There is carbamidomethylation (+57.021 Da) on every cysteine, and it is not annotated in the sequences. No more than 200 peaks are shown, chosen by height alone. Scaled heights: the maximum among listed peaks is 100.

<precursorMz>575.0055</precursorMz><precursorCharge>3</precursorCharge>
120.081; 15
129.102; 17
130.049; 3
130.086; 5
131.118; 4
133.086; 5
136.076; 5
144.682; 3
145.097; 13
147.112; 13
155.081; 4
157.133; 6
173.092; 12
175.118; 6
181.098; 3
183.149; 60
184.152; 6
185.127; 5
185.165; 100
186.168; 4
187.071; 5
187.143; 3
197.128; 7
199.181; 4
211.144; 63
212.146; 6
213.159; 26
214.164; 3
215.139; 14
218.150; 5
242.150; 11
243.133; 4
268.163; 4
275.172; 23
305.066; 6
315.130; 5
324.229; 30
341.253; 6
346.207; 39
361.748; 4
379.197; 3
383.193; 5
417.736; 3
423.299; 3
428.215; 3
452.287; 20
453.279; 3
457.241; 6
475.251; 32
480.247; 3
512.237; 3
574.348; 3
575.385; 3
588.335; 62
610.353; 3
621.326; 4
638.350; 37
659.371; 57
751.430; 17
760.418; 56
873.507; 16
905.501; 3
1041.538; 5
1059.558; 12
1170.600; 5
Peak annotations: 147.112 (y1 +K) | 218.150 (y2 +A) | 275.172 (y3 +G) | 346.207 (y4 +A) | 475.251 (y5 +E) | 588.335 (y6 +L) | 659.371 (y7 +A) | 760.418 (y8 +T) | 873.507 (y9 +L) | 1059.558 (y11 +GE) | 213.159 (b2 +LV) | 423.299 (b4 +PL) | 129.102 (y1-H2O) | 130.086 (y1-NH3) | 457.241 (y5-H2O) | 1170.600 (y12-NH3) | 185.165 (a2) | 145.097 (int(TA-CO)) | 155.081 (int(TA-H2O)) | 157.133 (int(AL-CO)) | 173.092 (int(TA)) | 183.149 (int(PL-CO)) | 185.127 (int(AL)) | 187.071 (int(GE)) | 187.143 (int(LT-CO)) | 197.128 (int(VP)) | 211.144 (int(PL)) | 215.139 (int(LT)) | 242.150 (int(LQ)) | 243.133 (int(EL)) | 315.130 (int(QGE)) | 324.229 (int(PLL)) | 428.215 (int(LQGE)) | 452.287 (int(PLLQ)) | 638.350 (int(PLLQGE)) | 184.152 (int(PL-CO)+i) | 186.168 (a2+i) | 212.146 (int(PL)+i) | 214.164 (b2+i)
Putative peptide: LVPLLQGELTALEAGAK
Probability: 99%
Could also be: none
PTMs: none; Error: +1.1 ppm; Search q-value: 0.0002; Neutral mass: 1721.995 Da; Residues the ladder does not order: L1-V2, P3-L4, L5-Q6, G7-E8

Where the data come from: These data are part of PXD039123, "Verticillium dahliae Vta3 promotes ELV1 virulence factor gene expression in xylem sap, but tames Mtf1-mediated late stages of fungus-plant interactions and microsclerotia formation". The sample analysed here came from Verticillium dahliae JR2. Mycelium grown 5 days in potato dextrose medium; protein extraction, GFP-Trap agarose pull-down, chloroform-methanol extraction, trypsin digest with RapiGest, StageTip cleanup; nanoLC-MS/MS on Q Exactive HF (HCD), MaxQuant/Perseus label-free analysis. The sample: strain: JR2; material: mycelium; medium: potato dextrose medium; time: 5 days growth; extract: GFP-Trap pull-down eluate. The enzyme used for digestion was trypsin. The mass spectrometer used for acquisition was Q Exactive HF. Charge deconvolution was applied to those fragments whose charge was readable.